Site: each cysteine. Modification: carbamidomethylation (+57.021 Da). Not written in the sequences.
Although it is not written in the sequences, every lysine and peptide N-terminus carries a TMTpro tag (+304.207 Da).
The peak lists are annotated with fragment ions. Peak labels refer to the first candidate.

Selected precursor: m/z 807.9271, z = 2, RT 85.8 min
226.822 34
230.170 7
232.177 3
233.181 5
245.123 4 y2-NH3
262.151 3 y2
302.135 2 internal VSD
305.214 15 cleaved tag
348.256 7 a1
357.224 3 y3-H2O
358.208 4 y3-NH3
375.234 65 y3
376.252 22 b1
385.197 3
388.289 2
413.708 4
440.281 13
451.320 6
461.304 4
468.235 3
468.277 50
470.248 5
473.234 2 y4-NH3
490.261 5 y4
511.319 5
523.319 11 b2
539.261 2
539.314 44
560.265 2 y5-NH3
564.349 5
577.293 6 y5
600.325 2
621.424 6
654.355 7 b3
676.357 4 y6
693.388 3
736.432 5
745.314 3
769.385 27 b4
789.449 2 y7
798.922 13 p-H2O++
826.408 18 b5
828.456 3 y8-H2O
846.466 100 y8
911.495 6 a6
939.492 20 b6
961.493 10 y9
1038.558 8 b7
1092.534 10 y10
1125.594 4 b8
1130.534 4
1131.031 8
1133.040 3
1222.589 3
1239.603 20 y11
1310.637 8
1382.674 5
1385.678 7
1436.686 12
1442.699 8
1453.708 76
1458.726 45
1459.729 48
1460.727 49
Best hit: AFMDGLVSDLSR
Certainty: 99%
PTMs: only the fixed ones
Elemental formula: C64[13C]7H116N16[15N]2O22S
Error: -0.7 ppm
Intensity explained: 45%
Residues whose order the peaks leave open: S11-R12

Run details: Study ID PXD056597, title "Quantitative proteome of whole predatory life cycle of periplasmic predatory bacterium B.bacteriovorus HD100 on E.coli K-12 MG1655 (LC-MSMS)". The analysed material came from Bdellovibrio bacteriovorus HD100. The sample: strain: HD100 and K-12 MG1655; material: cell pellet; genotype: wild type; medium: Ca/HEPES buffer. The digesting enzyme was trypsin. Run on Orbitrap Fusion Lumos.